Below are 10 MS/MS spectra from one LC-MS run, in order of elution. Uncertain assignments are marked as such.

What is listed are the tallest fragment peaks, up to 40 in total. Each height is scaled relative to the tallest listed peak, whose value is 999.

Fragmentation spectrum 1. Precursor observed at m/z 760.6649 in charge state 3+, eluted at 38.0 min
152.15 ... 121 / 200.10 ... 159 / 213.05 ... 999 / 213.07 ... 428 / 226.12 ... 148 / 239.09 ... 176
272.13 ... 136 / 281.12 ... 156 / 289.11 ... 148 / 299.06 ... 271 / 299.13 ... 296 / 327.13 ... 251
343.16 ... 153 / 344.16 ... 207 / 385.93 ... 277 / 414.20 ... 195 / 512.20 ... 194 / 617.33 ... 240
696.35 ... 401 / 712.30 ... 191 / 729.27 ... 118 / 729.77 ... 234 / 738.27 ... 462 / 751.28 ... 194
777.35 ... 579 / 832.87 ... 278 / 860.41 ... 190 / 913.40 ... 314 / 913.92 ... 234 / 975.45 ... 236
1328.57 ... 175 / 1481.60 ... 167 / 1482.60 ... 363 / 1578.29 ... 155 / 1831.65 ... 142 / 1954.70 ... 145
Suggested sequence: (pyro)-QGSAQGSQPQSHEDGADATAAAGR
Confidence: highly likely, 90%
Molecular formula: C89H138N32O39 | Precursor mass error: -3.1 ppm | Backbone bonds with an ion: 8 of 23 | Species: Chlamydomonas reinhardtii | Precursor neutral mass: 2278.973 Da | Order taken from the database: Q1-A4, S7-Q8, P9-Q10, S11-E13, G15-D17, A18-R24
Matched peaks: y7 617.33, y10 860.41, y11 975.45, y14 1328.57, y16++ 777.35, y19++ 913.40, b4 327.13, b6 512.20, y17-NH3++ 832.87, a4 299.13, internal AAG 200.10

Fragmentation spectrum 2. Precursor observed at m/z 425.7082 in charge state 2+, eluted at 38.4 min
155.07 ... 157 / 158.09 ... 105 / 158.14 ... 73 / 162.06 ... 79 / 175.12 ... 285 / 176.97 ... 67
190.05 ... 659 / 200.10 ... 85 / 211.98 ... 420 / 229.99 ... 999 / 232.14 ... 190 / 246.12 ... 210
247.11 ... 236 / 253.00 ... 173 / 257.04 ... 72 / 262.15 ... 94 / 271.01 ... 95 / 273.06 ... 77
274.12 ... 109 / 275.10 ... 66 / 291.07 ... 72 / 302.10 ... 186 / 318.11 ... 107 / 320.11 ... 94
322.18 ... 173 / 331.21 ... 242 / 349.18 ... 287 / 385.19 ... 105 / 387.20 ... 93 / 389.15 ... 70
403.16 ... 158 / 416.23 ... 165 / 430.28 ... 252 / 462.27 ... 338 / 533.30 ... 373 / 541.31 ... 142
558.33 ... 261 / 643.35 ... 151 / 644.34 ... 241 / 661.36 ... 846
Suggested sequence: (ac)-M(ox)QALSSR
Confidence: almost certain, 98%
Molecular formula: C33H59N11O13S | Precursor mass error: +0.5 ppm | Backbone bonds with an ion: 6 of 6 | Species: Chlamydomonas reinhardtii | Precursor neutral mass: 849.402 Da | Order taken from the database: none
Matched peaks: y1 175.12, y2 262.15, y3 349.18, y4 462.27, y5 533.30, y6 661.36, b1 190.05, b2 318.11, b3 389.15, y1-NH3 158.09, y6-H2O 643.35, y6-NH3 644.34, y6-H2O++ 322.18, a1 162.06, internal QA 200.10

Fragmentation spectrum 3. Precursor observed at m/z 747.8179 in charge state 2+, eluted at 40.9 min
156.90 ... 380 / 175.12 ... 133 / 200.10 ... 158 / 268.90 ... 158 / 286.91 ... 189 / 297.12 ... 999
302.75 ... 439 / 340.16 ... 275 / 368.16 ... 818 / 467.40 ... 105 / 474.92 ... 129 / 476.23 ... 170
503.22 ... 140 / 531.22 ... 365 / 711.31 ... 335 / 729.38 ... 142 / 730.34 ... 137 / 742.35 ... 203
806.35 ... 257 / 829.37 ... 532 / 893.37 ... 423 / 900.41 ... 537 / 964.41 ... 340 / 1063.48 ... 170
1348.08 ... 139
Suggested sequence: (pyro)-QQGAYASGGSEGPM(ox)R
Confidence: almost certain, 99%
Molecular formula: C60H91N19O24S | Precursor mass error: +0.5 ppm | Backbone bonds with an ion: 7 of 14 | Species: Chlamydomonas reinhardtii | Precursor neutral mass: 1493.621 Da | Order taken from the database: Q1-G3, G8-E11, G12-M14
Matched peaks: y1 175.12, y4 476.23, y8 806.35, y9 893.37, y10 964.41, b3 297.12, b4 368.16, b5 531.22, y8-CH4SO 742.35, y9-CH4SO 829.37, y10-CH4SO 900.41, y11-CH4SO 1063.48, a4 340.16

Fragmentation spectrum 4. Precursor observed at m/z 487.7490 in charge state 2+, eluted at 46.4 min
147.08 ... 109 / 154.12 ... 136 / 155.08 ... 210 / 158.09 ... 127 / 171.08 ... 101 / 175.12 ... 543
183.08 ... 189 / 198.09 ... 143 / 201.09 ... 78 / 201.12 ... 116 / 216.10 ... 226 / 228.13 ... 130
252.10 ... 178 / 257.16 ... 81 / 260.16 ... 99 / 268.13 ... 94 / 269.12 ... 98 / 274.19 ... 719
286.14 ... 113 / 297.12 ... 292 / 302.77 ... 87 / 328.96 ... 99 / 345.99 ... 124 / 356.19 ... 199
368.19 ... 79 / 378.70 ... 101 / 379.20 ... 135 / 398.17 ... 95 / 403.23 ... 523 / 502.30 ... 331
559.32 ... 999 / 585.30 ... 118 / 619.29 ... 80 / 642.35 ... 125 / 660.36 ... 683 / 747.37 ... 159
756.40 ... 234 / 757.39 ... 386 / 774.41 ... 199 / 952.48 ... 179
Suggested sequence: (ac)-GTNTGVEVR
Confidence: almost certain, 99%
Molecular formula: C39H67N13O16 | Precursor mass error: +0.6 ppm | Backbone bonds with an ion: 7 of 8 | Species: Chlamydomonas reinhardtii | Precursor neutral mass: 973.483 Da | Order taken from the database: G1-T2
Matched peaks: y1 175.12, y2 274.19, y3 403.23, y4 502.30, y5 559.32, y6 660.36, y7 774.41, b2 201.09, y1-NH3 158.09, y2-NH3 257.16, y6-H2O 642.35, y7-H2O 756.40, y7-NH3 757.39, y7-H2O++ 378.70, y7-NH3++ 379.20, b2-H2O 183.08, b3-H2O 297.12, b4-H2O 398.17, internal TN-H2O 198.09, internal TN 216.10, internal GVE-H2O 268.13, internal GVE 286.14

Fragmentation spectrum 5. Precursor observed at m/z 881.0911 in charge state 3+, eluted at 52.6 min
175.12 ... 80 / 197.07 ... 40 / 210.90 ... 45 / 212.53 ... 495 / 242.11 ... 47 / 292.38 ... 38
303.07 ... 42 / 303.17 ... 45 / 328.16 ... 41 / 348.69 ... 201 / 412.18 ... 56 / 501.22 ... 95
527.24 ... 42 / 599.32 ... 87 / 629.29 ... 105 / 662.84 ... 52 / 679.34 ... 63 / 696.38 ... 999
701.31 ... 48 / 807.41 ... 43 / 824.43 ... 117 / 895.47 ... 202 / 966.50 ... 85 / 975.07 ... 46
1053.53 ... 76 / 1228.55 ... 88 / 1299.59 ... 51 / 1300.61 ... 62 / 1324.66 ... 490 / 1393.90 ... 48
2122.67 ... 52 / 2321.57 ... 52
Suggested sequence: ASAGGAGASAAAGSSATAPSSSAAQPPQAQR
Confidence: highly likely, 90%
Molecular formula: C105H173N37O43 | Precursor mass error: +1.0 ppm | Backbone bonds with an ion: 10 of 30 | Species: Chlamydomonas reinhardtii | Precursor neutral mass: 2640.251 Da | Order taken from the database: A1-A10, A11-A18, P19-S21, P27-A29
Matched peaks: y1 175.12, y2 303.17, y5 599.32, y6 696.38, y6++ 348.69, y7 824.43, y8 895.47, y9 966.50, y10 1053.53, y13 1324.66, y13++ 662.84, b10 701.31, y6-NH3 679.34, y7-NH3 807.41, b17-H2O 1228.55, b18-H2O 1299.59, internal QAQ 328.16, internal PSSSAA 501.22, b18-H2O iso1 1300.61

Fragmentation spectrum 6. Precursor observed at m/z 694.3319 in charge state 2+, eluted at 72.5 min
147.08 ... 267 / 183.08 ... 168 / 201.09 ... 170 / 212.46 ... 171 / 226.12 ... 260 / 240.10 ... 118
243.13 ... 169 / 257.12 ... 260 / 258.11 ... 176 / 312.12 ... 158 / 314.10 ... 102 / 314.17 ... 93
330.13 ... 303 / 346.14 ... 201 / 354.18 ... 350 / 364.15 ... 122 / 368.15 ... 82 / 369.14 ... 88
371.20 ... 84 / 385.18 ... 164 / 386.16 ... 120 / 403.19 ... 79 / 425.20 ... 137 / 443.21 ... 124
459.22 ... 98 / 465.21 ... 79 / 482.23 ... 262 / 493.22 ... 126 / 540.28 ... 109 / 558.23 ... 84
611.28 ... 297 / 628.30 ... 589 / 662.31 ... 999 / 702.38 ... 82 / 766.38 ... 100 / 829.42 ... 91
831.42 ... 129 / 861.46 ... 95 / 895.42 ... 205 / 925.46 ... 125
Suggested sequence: EAELLGM(ox)PQQQQ
Confidence: highly likely, 95%
Molecular formula: C57H94N16O22S | Precursor mass error: +3.1 ppm | Backbone bonds with an ion: 6 of 11 | Species: Chlamydomonas reinhardtii | Precursor neutral mass: 1386.649 Da | Order taken from the database: E1-A2, L5-M7, P8-Q9
Matched peaks: y1 147.08, y3 403.19, y5 628.30, b2 201.09, b3 330.13, b4 443.21, y2-H2O 257.12, y2-NH3 258.11, y3-H2O 385.18, y3-NH3 386.16, y5-NH3 611.28, b2-H2O 183.08, b3-H2O 312.12, b4-H2O 425.20, internal AEL 314.17, internal PQQ 354.18, internal PQQQ 482.23

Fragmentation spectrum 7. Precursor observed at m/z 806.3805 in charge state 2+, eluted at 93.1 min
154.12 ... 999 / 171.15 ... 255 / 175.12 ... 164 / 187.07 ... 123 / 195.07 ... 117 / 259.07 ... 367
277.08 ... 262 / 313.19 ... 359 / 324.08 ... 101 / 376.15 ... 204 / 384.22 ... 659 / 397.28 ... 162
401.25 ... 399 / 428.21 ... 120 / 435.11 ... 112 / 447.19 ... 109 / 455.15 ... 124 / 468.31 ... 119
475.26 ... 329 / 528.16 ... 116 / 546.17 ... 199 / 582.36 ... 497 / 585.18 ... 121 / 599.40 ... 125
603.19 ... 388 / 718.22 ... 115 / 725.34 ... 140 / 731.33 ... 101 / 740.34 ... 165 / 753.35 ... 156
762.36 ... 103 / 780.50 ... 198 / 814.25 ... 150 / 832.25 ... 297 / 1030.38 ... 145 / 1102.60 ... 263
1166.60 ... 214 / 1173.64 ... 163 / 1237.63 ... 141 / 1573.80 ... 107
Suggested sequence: MSMVAGKM(ox)DAVSVNR
Confidence: less likely, 15%
Runners-up: MSM(ox)VAGKMDAVSVNR (less likely, 10%); M(ox)SMVAGKMDAVSVNR (less likely, 10%)
Precursor neutral mass: 1610.746 Da
Matched peaks (top candidate): y1 175.12, y4 475.26

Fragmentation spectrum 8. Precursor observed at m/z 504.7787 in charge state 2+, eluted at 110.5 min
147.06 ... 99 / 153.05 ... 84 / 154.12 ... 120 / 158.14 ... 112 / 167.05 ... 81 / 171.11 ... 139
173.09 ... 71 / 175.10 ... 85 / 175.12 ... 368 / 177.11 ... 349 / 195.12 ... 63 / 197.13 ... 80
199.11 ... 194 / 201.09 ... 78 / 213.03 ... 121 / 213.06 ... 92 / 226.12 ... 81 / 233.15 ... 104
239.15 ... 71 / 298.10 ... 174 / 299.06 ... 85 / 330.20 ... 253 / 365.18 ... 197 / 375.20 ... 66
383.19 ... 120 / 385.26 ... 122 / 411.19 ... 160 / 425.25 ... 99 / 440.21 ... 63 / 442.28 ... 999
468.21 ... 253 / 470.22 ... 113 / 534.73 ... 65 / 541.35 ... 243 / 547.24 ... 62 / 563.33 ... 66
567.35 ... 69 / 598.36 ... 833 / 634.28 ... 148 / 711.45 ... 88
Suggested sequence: (pyro)-QGELGVGPLR
Confidence: highly likely, 90%
Molecular formula: C44H73N13O14 | Precursor mass error: +2.8 ppm | Backbone bonds with an ion: 6 of 9 | Species: Chlamydomonas reinhardtii | Precursor neutral mass: 1007.543 Da | Order taken from the database: Q1-E3, P8-L9
Matched peaks: y1 175.12, y3 385.26, y4 442.28, y5 541.35, y6 598.36, y7 711.45, b3 298.10, b4 411.19, b5 468.21, y4-NH3 425.25, a4 383.19, a5 440.21, internal LG 171.11

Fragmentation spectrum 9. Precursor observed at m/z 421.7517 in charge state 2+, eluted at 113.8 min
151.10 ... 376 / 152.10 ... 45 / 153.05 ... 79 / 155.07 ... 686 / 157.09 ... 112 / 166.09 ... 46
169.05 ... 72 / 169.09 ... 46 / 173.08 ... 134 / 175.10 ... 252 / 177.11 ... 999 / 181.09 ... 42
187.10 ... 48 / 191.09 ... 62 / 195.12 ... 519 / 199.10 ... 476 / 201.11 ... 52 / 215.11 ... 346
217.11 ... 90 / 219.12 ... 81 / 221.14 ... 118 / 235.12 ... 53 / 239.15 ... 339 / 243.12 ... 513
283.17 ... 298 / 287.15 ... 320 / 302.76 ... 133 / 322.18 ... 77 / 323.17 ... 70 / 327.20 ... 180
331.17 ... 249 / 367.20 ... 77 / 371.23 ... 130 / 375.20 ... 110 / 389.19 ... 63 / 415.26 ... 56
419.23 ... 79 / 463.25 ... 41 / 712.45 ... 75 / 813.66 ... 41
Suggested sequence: no peptide assigned
Precursor neutral mass: 841.489 Da

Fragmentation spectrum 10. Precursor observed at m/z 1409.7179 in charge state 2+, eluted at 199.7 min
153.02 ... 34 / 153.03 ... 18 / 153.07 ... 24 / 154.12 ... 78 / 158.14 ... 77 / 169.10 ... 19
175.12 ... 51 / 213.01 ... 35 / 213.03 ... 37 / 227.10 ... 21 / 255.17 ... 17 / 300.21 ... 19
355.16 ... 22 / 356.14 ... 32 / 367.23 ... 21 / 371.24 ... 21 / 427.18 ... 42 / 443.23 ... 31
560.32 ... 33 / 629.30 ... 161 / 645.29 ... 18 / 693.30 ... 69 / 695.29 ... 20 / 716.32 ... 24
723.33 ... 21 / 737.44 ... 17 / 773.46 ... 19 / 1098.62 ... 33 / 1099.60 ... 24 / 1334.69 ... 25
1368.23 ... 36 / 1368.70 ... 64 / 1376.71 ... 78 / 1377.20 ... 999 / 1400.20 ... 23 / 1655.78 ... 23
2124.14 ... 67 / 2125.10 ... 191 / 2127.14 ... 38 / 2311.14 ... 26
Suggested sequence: none found
Precursor neutral mass: 2817.421 Da

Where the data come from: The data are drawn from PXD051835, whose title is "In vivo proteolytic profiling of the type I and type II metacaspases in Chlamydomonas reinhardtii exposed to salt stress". Sample species: Chlamydomonas reinhardtii. Sample details: material: cells; extract: N-terminal peptides enriched by strong cation exchange; mix: wild type (light label) and metacaspase mutant (heavy label). The proteins underwent trypsin digestion. Acquired on Q Exactive HF with HCD.